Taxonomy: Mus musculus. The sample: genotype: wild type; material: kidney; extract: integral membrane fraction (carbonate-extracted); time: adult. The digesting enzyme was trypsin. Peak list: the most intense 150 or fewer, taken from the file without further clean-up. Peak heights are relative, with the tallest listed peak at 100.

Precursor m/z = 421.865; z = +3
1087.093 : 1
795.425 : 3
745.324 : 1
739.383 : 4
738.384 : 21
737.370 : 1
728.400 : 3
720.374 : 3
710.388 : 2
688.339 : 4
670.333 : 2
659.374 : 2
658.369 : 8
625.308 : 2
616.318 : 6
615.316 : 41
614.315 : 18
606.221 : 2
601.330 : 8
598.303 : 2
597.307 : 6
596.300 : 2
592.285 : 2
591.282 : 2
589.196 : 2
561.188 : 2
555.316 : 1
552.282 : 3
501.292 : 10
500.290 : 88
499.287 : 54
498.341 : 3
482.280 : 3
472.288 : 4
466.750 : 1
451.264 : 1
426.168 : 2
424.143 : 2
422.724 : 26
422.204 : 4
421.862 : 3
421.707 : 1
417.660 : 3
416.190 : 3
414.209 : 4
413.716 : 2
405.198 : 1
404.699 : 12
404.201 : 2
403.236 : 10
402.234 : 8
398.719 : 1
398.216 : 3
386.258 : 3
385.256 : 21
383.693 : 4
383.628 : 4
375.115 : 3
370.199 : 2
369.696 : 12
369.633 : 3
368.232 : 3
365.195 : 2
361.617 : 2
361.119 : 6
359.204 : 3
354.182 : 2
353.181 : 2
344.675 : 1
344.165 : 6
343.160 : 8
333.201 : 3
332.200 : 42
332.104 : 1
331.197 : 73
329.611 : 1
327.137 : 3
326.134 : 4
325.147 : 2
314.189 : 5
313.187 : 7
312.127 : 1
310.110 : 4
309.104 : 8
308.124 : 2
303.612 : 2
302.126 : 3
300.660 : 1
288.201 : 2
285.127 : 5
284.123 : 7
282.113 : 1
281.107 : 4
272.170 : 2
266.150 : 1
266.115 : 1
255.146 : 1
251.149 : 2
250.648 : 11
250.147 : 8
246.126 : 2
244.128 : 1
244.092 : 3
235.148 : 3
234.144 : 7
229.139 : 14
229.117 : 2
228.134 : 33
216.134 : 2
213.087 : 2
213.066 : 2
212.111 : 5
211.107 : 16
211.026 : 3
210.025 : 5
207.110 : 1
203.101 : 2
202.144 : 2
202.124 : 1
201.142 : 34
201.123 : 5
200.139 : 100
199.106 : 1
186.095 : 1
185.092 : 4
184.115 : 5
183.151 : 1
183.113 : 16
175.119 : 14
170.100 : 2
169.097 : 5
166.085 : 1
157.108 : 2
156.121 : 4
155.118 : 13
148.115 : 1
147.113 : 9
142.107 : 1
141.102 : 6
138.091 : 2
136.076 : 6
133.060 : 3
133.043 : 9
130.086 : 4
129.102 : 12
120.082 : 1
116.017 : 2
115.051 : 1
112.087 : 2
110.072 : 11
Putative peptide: C[Carbamidomethyl]GNHHC[Carbamidomethyl]IPLR
Est. probability: 0.90
Molecular formula: C51H82N20O14S2
Calculated mass: 1262.5761 Da
Bond coverage: 8 of 9
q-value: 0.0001
From protein: Low-density lipoprotein receptor-related protein 2 (Lrp2, A2ARV4)
Location: 3729-3738
Observed mass: 1262.573 Da
Order not fixed by the main ion series: G2-N3
Assigned peaks:
385.26 y3
175.12 y1
110.07 imm(H)
133.04 a1
658.37 y5
383.63 b6^2
795.43 y6
375.12 b6-17^2
386.26 y3+i
416.19 precursor-17^3
421.86 precursor^3
368.23 y3-17
498.34 y4
398.22 y6^2
552.28 y9^2
157.11 y1-18
288.20 y2
606.22 b5
589.20 b5-17
112.09 imm(R-17)
659.37 y5+i
303.61 b5^2
398.72 y6^2+i
332.10 b3
466.75 y7^2
Looks chimeric with: NLDPAPSK, 2+, precursor 421.22. Ions: y1 147.11, b2 228.13, y2 234.14, y3 331.20, b3 343.16, y4 402.23, y5 499.29, y6 614.32